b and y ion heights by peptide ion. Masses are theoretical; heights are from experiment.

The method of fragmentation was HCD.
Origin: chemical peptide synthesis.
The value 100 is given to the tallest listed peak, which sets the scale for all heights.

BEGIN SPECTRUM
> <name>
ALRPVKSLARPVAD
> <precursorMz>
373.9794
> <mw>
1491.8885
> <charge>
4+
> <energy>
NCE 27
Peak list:
- (134.045,100.0) (y1)
- (185.128,6.4) (b2)
- (205.082,13.5) (y2)
- (341.230,21.3) (b3)
- (364.905,22.8) (b10^3)
- (376.742,16.6) (b7^2)
- (397.256,27.9) (b11^3)
- (430.279,50.2) (b12^3)
- (433.285,4.8) (b8^2)
- (453.958,15.2) (b13^3)
- (537.351,37.5) (b5)
- (546.854,11.8) (b10^2)
- (595.380,11.9) (b11^2)
- (644.914,42.7) (b12^2)
- (665.446,26.3) (b6)
END SPECTRUM

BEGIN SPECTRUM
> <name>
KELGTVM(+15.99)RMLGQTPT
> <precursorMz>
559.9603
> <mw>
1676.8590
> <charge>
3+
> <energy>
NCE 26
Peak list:
- (120.066,6.8) (y1)
- (217.118,100.0) (y2)
- (258.145,1.4) (b2)
- (318.166,9.4) (y3)
- (371.229,1.7) (b3)
- (428.250,0.8) (b4)
- (529.298,1.5) (b5)
- (531.775,1.4) (b9^2)
- (588.317,6.7) (b10^2)
- (616.828,6.2) (b11^2)
- (628.366,1.2) (b6)
- (680.857,28.5) (b12^2)
- (731.381,88.8) (b13^2)
END SPECTRUM

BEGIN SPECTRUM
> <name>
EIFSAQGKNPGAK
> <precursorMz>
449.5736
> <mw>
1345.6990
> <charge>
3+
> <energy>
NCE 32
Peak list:
- (147.113,60.8) (y1)
- (372.224,22.5) (y4)
- (400.225,19.6) (y8^2)
- (435.743,40.1) (y9^2)
- (479.259,100.0) (y10^2)
- (552.793,62.1) (y11^2)
- (671.383,35.7) (y7)
- (799.442,10.6) (y8)
END SPECTRUM

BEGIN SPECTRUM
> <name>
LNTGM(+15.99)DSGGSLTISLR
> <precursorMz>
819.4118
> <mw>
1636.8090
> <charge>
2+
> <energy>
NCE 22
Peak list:
- (175.119,10.5) (y1)
- (228.134,15.8) (b2)
- (288.203,9.3) (y2)
- (329.182,11.2) (b3)
- (375.235,51.6) (y3)
- (386.203,3.5) (b4)
- (488.319,17.5) (y4)
- (533.239,7.1) (b5)
- (589.367,25.2) (y5)
- (626.814,4.8) (y12^2)
- (648.266,13.3) (b6)
- (655.324,9.0) (y13^2)
- (702.451,10.1) (y6)
- (705.848,100.0) (y14^2)
- (735.298,5.4) (b7)
- (762.870,22.0) (y15^2)
- (789.483,9.1) (y7)
- (846.504,12.1) (y8)
- (903.526,31.7) (y9)
- (936.373,3.2) (b10)
- (990.558,31.9) (y10)
- (1049.457,8.1) (b11)
- (1105.585,34.8) (y11)
- (1150.505,5.5) (b12)
- (1252.620,11.3) (y12)
- (1263.589,12.6) (b13)
- (1309.642,22.9) (y13)
- (1410.689,14.1) (y14)
- (1463.705,3.3) (b15)
END SPECTRUM

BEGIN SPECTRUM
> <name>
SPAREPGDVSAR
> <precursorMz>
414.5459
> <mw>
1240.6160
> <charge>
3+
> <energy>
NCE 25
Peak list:
- (167.098,0.6) (y3^2)
- (175.119,2.7) (y1)
- (185.092,9.1) (b2)
- (206.619,0.6) (b4^2)
- (216.632,3.5) (y4^2)
- (246.156,2.5) (y2)
- (256.129,1.0) (b3)
- (271.140,4.0) (b5^2)
- (274.145,0.3) (y5^2)
- (319.666,1.8) (b6^2)
- (333.188,31.8) (y3)
- (348.177,3.6) (b7^2)
- (351.182,8.2) (y7^2)
- (405.691,12.4) (b8^2)
- (432.257,17.6) (y4)
- (455.225,3.0) (b9^2)
- (493.754,9.7) (y9^2)
- (498.741,0.3) (b10^2)
- (529.273,100.0) (y10^2)
- (534.259,1.2) (b11^2)
- (541.273,9.1) (b5)
- (547.283,9.5) (y5)
- (577.799,39.0) (y11^2)
- (604.305,8.6) (y6)
- (695.347,2.3) (b7)
- (701.358,4.4) (y7)
- (810.374,12.8) (b8)
- (830.400,0.8) (y8)
- (909.442,0.3) (b9)
END SPECTRUM

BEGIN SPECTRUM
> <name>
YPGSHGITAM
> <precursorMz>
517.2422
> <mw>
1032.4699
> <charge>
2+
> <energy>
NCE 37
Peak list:
- (150.058,100.0) (y1)
- (221.095,31.4) (y2)
- (261.123,3.8) (b2)
- (271.622,5.6) (b5^2)
- (300.132,6.7) (b6^2)
- (322.143,4.1) (y3)
- (356.674,2.9) (b7^2)
- (435.711,5.7) (y9^2)
- (542.236,6.6) (b5)
- (599.257,24.4) (b6)
- (629.308,2.9) (y6)
- (712.341,11.4) (b7)
- (773.361,4.4) (y8)
- (813.389,6.1) (b8)
- (870.414,11.3) (y9)
- (884.426,5.3) (b9)
END SPECTRUM

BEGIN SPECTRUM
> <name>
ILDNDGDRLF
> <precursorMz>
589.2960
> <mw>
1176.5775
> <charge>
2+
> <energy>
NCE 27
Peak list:
- (166.086,8.2) (y1)
- (227.175,23.6) (b2)
- (279.170,2.1) (y2)
- (342.202,6.8) (b3)
- (418.698,0.9) (y7^2)
- (435.271,4.2) (y3)
- (450.215,2.8) (b8^2)
- (456.245,1.1) (b4)
- (476.212,0.7) (y8^2)
- (506.757,2.0) (b9^2)
- (532.754,6.4) (y9^2)
- (550.298,2.1) (y4)
- (571.272,2.8) (b5)
- (607.320,19.7) (y5)
- (722.347,10.8) (y6)
- (836.390,23.5) (y7)
- (899.422,4.3) (b8)
- (951.417,100.0) (y8)
- (1012.506,2.4) (b9)
- (1064.501,23.7) (y9)
END SPECTRUM

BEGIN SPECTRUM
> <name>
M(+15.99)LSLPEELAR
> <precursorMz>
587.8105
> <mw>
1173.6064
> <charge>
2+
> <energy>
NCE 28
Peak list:
- (175.119,2.2) (y1)
- (246.156,2.3) (y2)
- (261.127,42.9) (b2)
- (348.159,16.8) (b3)
- (357.693,9.1) (y6^2)
- (359.240,2.9) (y3)
- (414.235,1.1) (y7^2)
- (461.243,2.9) (b4)
- (488.283,2.9) (y4)
- (617.325,2.4) (y5)
- (714.378,100.0) (y6)
- (816.381,0.2) (b7)
- (827.462,24.9) (y7)
- (914.494,68.4) (y8)
- (1027.578,5.0) (y9)
END SPECTRUM

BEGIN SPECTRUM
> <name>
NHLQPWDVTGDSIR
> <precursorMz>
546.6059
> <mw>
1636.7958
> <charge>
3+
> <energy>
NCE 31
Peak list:
- (175.119,10.7) (y1)
- (247.130,1.9) (b4^2)
- (252.109,24.5) (b2)
- (288.203,3.0) (y2)
- (295.656,1.2) (b5^2)
- (324.669,8.1) (y6^2)
- (365.193,28.5) (b3)
- (375.235,25.1) (y3)
- (388.696,3.3) (b6^2)
- (446.209,5.4) (b7^2)
- (490.262,14.1) (y4)
- (493.252,85.1) (b4)
- (495.743,3.6) (b8^2)
- (547.283,83.8) (y5)
- (573.283,7.4) (y10^2)
- (590.305,8.9) (b5)
- (648.331,100.0) (y6)
- (747.400,27.7) (y7)
- (776.384,4.6) (b6)
- (862.427,40.1) (y8)
- (891.411,43.5) (b7)
- (990.479,9.1) (b8)
- (1048.506,3.3) (y9)
END SPECTRUM

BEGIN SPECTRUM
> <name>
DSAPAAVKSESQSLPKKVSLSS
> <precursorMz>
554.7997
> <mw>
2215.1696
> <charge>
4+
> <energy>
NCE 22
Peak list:
- (106.050,4.7) (y1)
- (193.082,1.0) (y2)
- (203.066,14.5) (b2)
- (274.103,2.7) (b3)
- (423.258,1.3) (y8^2)
- (535.633,2.0) (y15^3)
- (568.656,1.3) (y16^3)
- (592.335,3.7) (y17^3)
- (616.014,4.8) (y18^3)
- (648.365,100.0) (y19^3)
- (672.044,67.4) (y20^3)
- (701.055,4.0) (y21^3)
- (704.383,3.2) (b21^3)
- (738.899,2.2) (y14^2)
- (802.946,1.1) (y15^2)
END SPECTRUM

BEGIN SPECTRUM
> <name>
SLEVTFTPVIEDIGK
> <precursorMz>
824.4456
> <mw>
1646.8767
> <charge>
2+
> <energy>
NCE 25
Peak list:
- (147.113,17.7) (y1)
- (201.123,51.8) (b2)
- (204.134,11.2) (y2)
- (330.166,83.1) (b3)
- (429.234,23.7) (b4)
- (530.282,20.9) (b5)
- (561.288,9.3) (y5)
- (677.350,7.4) (b6)
- (778.398,15.1) (b7)
- (870.493,84.0) (y8)
- (971.541,66.9) (y9)
- (1118.609,67.6) (y10)
- (1219.657,100.0) (y11)
- (1318.725,22.1) (y12)
- (1447.768,8.0) (y13)
- (1501.778,6.2) (b14)
END SPECTRUM